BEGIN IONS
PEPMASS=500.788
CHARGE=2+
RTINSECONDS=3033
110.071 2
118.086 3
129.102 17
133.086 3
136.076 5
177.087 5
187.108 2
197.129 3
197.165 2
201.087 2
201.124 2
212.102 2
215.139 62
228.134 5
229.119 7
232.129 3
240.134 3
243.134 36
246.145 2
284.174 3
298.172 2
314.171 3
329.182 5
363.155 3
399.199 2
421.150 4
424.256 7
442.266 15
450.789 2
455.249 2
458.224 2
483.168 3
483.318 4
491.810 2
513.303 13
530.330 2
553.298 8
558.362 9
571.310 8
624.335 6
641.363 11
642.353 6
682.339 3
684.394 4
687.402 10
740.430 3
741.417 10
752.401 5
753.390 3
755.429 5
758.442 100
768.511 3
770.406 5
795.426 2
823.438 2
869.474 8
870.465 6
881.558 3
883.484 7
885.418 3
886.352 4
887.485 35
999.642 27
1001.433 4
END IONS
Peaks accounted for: 118.086 y1 | 201.087 internal-EA | 215.139 a2 | 228.134 y2-18 | 229.119 y2-17 | 243.134 b2 | 246.145 y2 | 314.171 b3 | 329.182 internal-AEK | 442.266 internal-AEKI | 458.224 internal-EAEK | 553.298 b5-18 | 558.362 y5 | 571.310 b5 | 684.394 b6 | 687.402 y6 | 740.430 y7-18 | 741.417 y7-17 | 755.429 b7 | 758.442 y7 | 869.474 y8-18 | 870.465 y8-17 | 883.484 b8 | 887.485 y8
Likeliest peptide: IEAEKIAQV, very high
Elemental formula: C44H77N11O15
Calculated mass: 999.5601 Da
Bond coverage: 8 of 8
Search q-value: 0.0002
From protein: Erlin-1 (ERLIN1, O75477)
Position in protein: 218-226
Taxon: Homo sapiens
Observed mass: 999.561 Da
Order not fixed by the main ion series: none

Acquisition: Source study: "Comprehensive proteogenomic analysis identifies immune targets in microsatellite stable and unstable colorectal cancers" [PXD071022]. Organism of origin: Homo sapiens. Recorded for this sample: material: primary tumor tissue (large intestine); clinical group: mucinous adenocarcinoma; extract: HLA class I peptides (W6/32 immunoprecipitation). The samples were not digested with a protease. The instrument in this experiment was Orbitrap Ascend.